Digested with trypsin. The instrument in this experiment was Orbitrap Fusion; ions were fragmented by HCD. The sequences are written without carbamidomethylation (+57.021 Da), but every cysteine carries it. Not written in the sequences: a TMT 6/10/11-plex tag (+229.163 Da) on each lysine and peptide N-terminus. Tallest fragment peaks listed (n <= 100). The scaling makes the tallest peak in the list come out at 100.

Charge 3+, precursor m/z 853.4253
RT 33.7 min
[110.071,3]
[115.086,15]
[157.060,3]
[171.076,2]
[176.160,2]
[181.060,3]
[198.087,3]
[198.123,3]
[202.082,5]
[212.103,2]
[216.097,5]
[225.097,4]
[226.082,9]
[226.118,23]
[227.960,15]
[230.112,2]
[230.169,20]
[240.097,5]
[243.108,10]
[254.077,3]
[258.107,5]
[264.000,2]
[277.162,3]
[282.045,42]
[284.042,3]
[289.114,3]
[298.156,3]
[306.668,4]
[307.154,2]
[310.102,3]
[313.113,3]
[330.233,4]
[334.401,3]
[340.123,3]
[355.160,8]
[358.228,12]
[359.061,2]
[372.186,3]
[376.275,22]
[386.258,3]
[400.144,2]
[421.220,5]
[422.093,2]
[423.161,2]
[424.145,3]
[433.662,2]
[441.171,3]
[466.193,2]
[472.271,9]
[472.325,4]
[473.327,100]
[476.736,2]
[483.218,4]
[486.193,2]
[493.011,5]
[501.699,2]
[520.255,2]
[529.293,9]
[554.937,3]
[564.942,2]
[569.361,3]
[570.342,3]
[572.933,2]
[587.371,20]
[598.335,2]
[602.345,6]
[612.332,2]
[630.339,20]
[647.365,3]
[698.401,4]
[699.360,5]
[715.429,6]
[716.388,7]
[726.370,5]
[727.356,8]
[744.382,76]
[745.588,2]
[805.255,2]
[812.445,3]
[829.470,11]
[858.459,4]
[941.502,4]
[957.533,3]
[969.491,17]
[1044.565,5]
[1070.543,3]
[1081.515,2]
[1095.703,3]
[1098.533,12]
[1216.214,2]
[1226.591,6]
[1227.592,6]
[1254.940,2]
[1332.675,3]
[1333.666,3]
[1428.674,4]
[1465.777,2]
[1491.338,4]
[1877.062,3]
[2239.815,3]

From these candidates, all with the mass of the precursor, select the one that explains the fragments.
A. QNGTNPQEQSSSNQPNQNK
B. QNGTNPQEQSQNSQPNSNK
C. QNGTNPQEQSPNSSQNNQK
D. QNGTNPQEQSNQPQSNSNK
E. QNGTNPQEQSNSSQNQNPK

Option E. A count of matched b and y ions gives 12 for A, 10 for B, 10 for C, 10 for D and 16 for E.

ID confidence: 99%
Ions assigned: 473.327 [y2+], 744.382 [b5+], 226.118 [internal-PQ], 376.275 [y1+], 230.169 [tag ion], 630.339 [b4+], 587.371 [y3+], 969.491 [b7+], 358.228 [b1+], 1098.533 [b8+], 829.470 [y5+], 243.108 [internal-QN], 472.271 [b2+], 529.293 [b3+], 727.356 [b5-NH3+], 355.160 [internal-PQE], 716.388 [a5+], 1227.592 [b9+ 13C], 715.429 [y4+], 1226.591 [b9+], 602.345 [a4+], 726.370 [b5-H2O+], 202.082 [internal-SN], 240.097 [internal-QE-H2O], 216.097 [internal-TN], 258.107 [internal-QE], 1044.565 [y7+], 330.233 [a1+], 941.502 [a7+], 698.401 [y4-NH3+], 483.218 [internal-PQEQ], 569.361 [y3-H2O+], 198.123 [internal-PQ-CO], 198.087 [internal-TN-H2O], 957.533 [y6+], 289.114 [internal-SNS], 812.445 [y5-NH3+], 570.342 [y3-NH3+], 1070.543 [a8+], 1332.675 [y10+], 1081.515 [b8-NH3+], 212.103 [internal-NP], 612.332 [b4-H2O+], 230.112 [internal-QE-CO]